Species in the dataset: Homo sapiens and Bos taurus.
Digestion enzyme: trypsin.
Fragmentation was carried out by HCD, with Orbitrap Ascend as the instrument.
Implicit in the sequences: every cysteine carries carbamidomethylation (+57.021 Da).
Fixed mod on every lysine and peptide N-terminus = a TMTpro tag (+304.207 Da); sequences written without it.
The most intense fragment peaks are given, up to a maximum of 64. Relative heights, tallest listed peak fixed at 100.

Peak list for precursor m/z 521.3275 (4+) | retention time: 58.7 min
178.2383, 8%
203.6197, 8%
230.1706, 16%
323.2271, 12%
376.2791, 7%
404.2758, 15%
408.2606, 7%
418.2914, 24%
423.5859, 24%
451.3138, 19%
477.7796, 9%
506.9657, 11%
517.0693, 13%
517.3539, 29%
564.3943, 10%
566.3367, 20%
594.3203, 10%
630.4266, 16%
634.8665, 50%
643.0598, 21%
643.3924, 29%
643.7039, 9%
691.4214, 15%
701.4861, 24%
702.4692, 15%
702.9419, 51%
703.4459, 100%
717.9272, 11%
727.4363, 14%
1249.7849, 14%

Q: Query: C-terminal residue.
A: K, that is, lysine.

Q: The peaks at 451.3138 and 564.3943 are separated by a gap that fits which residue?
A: The spacing of 113.0805 matches leucine or isoleucine (L/I), whose residue mass is 113.0841.

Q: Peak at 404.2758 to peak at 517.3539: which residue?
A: The difference is 113.0781, which corresponds to leucine or isoleucine (L/I), residue mass 113.0841.

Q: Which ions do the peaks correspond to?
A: 451.3138 -> y1; 564.3943 -> y2; 566.3367 -> y7++; 634.8665 -> y8++; 423.5859 -> y8+++; 691.4214 -> y9++; 404.2758 -> b1; 517.3539 -> b2; 701.4861 -> b4; 408.2606 -> b8+++; 506.9657 -> b11+++; 717.9272 -> y10-H2O++; 376.2791 -> a1; 517.0693 -> prec-NH3++++

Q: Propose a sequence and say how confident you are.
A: VLLALHDRAPQLK (prob. 99%)

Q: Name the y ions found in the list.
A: y1, y2, y7, y8 and y9.

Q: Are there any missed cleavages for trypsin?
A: Missed after R8; count 1.

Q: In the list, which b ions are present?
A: b1, b2, b4, b8 and b11.

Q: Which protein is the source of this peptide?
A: Set1/Ash2 histone methyltransferase complex subunit ASH2 (ASH2L, Q9UBL3, Homo sapiens), residues 381 to 393 (other genes whose proteins hold it: 1).